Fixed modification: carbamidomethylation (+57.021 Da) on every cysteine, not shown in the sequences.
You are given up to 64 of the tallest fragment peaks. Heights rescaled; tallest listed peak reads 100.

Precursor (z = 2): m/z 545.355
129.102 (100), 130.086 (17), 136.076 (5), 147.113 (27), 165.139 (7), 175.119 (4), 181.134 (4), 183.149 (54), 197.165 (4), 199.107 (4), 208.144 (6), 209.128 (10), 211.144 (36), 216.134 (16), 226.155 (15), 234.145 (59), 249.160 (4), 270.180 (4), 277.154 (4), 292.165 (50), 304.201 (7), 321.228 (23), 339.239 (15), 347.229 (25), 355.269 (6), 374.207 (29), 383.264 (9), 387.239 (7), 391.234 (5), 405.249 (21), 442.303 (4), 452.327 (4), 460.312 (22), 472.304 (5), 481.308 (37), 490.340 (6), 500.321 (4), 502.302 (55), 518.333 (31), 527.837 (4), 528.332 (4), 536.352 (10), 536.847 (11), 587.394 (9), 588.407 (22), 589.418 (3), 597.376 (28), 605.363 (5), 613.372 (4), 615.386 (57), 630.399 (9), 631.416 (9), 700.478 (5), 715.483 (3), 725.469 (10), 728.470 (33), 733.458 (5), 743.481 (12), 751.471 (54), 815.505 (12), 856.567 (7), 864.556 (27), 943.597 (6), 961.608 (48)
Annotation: y1 +K at 147.11; y2 +S at 234.15; y3 +I at 347.23; y4 +I at 460.31; y5 +K at 588.41; y6 +Y at 751.47; y7 +I at 864.56; y8 +P at 961.61; y8^2 at 481.31; b2 +KP at 226.16; b3 +I at 339.24; b4 +Y at 502.30; b5 +K at 630.40; b6 +I at 743.48; b7 +I at 856.57; b8 +S at 943.60; b8^2 at 472.30; y1-H2O at 129.10; y1-NH3 at 130.09; y2-H2O at 216.13; y4-H2O at 442.30; y6-H2O at 733.46; b2-H2O at 208.14; b2-NH3 at 209.13; b3-H2O at 321.23; b5-NH3 at 613.37; b6-H2O at 725.47; a6 at 715.48; p-H2O^2 at 536.35; p-NH3^2 at 536.85; int. PI-CO at 183.15; int. PI at 211.14; int. IY-CO at 249.16; int. IY at 277.15; int. YK at 292.17; int. KII at 355.27; int. PIY at 374.21; int. IYK at 405.25; int. IYKI at 518.33; int. PIYKI at 615.39; int. PIYKII at 728.47; Y immonium at 136.08
Proposed peptides: {"KPIYKIISK": "99%"}
Modified residues: none
Molecular formula: C53H92N12O12
Calculated mass: 1088.6958 Da
Matched intensity: 87%
Bonds covered: 8 of 8
Order taken from the database: none

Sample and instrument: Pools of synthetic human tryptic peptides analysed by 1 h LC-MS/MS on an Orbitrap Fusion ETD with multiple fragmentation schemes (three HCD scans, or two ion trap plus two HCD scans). Conditions of this sample: run type: standard. The technique used to fragment the peptides was HCD. The peptides are synthetic standards.